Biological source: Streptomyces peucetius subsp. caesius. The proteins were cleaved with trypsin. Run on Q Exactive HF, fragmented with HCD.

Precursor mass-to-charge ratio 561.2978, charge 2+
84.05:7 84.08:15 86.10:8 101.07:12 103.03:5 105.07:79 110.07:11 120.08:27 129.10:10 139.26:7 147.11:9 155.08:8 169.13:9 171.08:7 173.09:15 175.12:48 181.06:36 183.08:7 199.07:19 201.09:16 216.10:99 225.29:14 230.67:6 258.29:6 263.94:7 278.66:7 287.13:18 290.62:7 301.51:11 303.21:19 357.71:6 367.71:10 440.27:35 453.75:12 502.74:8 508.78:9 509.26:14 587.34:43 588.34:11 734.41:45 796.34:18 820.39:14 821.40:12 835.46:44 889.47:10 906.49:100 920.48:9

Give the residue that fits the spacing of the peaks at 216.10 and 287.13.
The match is alanine (A): gap 71.03, residue mass 71.04.

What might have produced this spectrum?
SQATFFHKR
Chance of being right: 0.99

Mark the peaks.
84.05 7 Q-17 immonium
84.08 15 K-17 immonium
86.10 8 ?
101.07 12 Q immonium
103.03 5 ?
105.07 79 ?
110.07 11 H immonium
120.08 27 F immonium
129.10 10 ?
139.26 7 ?
147.11 9 ?
155.08 8 internal AT-18
169.13 9 ?
171.08 7 ?
173.09 15 internal AT
175.12 48 y1
181.06 36 ?
183.08 7 ?
199.07 19 b2-17
201.09 16 ?
216.10 99 b2
225.29 14 ?
230.67 6 ?
258.29 6 ?
263.94 7 ?
278.66 7 ?
287.13 18 b3
290.62 7 ?
301.51 11 ?
303.21 19 y2
357.71 6 ?
367.71 10 y5(2+)
440.27 35 y3
453.75 12 y7(2+)
502.74 8 ?
508.78 9 y8-18(2+)
509.26 14 y8-17(2+)
587.34 43 y4
588.34 11 ?
734.41 45 y5
796.34 18 ?
820.39 14 ?
821.40 12 ?
835.46 44 y6
889.47 10 y7-17
906.49 100 y7
920.48 9 ?

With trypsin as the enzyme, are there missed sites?
1 skipped, after K8.

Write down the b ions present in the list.
b2 and b3.

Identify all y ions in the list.
y1, y2, y3, y4, y5, y6 and y7.